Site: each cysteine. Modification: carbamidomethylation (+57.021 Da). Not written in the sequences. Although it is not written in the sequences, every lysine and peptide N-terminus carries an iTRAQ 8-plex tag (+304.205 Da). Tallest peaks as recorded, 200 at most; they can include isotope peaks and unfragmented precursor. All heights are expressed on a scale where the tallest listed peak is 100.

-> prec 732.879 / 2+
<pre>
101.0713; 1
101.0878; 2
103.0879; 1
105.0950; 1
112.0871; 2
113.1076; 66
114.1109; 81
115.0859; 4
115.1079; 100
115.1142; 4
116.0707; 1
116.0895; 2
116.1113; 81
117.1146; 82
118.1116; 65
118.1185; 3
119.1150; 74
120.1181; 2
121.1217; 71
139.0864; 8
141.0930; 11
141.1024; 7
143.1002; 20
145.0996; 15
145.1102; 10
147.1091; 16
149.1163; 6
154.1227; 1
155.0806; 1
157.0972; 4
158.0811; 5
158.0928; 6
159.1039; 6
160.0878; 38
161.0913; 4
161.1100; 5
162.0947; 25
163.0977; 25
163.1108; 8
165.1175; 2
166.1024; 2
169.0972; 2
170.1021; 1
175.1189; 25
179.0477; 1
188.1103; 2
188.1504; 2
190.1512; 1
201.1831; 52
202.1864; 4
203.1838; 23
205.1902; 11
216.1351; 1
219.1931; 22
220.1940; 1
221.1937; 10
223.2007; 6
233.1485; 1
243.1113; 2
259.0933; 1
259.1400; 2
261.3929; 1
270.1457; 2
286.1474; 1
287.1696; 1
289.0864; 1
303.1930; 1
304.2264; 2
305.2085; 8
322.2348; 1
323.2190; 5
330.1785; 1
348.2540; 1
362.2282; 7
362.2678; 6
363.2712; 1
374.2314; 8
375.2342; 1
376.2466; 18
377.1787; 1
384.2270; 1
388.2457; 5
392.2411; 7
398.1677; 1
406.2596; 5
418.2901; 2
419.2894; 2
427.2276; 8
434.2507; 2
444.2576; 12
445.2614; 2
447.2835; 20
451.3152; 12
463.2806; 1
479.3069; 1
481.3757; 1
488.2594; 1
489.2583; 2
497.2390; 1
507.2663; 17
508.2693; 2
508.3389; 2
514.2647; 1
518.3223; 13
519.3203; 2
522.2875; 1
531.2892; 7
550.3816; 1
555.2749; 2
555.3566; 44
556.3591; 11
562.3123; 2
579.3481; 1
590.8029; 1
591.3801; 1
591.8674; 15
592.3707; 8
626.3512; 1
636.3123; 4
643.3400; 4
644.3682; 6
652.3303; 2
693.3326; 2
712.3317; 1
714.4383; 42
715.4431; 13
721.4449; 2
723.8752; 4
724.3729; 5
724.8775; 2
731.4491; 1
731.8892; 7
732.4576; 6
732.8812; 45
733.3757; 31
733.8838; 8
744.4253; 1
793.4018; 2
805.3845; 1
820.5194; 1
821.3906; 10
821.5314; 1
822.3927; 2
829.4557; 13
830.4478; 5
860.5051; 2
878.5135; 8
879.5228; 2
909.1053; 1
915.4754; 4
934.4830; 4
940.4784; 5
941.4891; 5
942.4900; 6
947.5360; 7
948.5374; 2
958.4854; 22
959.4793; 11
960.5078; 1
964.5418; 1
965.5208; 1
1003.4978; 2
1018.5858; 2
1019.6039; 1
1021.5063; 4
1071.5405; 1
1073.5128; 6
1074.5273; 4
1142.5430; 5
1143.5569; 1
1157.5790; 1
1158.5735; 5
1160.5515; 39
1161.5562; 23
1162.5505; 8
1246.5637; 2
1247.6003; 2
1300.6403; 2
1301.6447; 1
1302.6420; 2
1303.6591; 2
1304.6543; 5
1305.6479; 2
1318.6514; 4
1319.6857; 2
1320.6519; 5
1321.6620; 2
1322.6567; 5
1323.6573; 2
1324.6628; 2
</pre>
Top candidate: SDEGQLSPATR
Match probability: 99%
Alternatives: none in contention
Modified residues: only the fixed ones; Explained intensity: 49%; Protein match: Plectin (PLEC, Q15149); Protein positions: 714-724; Species: Homo sapiens; Precursor neutral mass: 1463.743 Da; Residues whose order the peaks leave open: P8-T10
Fragment annotation:
m/z 175.1189: y1
m/z 444.2576: y4
m/z 531.2892: y5
m/z 644.3682: y6
m/z 829.4557: y8
m/z 958.4854: y9
m/z 1073.5128: y10
m/z 392.2411: b1
m/z 507.2663: b2
m/z 636.3123: b3
m/z 693.3326: b4
m/z 821.3906: b5
m/z 934.4830: b6
m/z 1021.5063: b7
m/z 158.0928: y1-NH3
m/z 259.1400: y2-NH3
m/z 330.1785: y3-NH3
m/z 427.2276: y4-NH3
m/z 514.2647: y5-NH3
m/z 626.3512: y6-H2O
m/z 940.4784: y9-H2O
m/z 489.2583: b2-H2O
m/z 1003.4978: b7-H2O
m/z 723.8752: prec-H2O++
m/z 724.3729: prec-NH3++
m/z 732.8812: prec++
m/z 101.0713: Q immonium
m/z 112.0871: R-NH3 immonium
m/z 113.1076: reporter
m/z 114.1109: reporter
m/z 115.1079: reporter
m/z 115.1142: reporter
m/z 116.1113: reporter
m/z 117.1146: reporter
m/z 118.1116: reporter
m/z 118.1185: reporter
m/z 119.1150: reporter
m/z 120.1181: reporter
m/z 121.1217: reporter
m/z 445.2614: y4 M+1
m/z 508.2693: b2 M+1
m/z 724.8775: prec-NH3++ M+1
m/z 822.3927: b5 M+1
m/z 941.4891: y9-H2O M+1

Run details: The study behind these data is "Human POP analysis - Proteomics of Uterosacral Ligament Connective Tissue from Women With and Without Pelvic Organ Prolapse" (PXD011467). This one is from Homo sapiens. Proteolysis: trypsin. Instrument used: Q Exactive.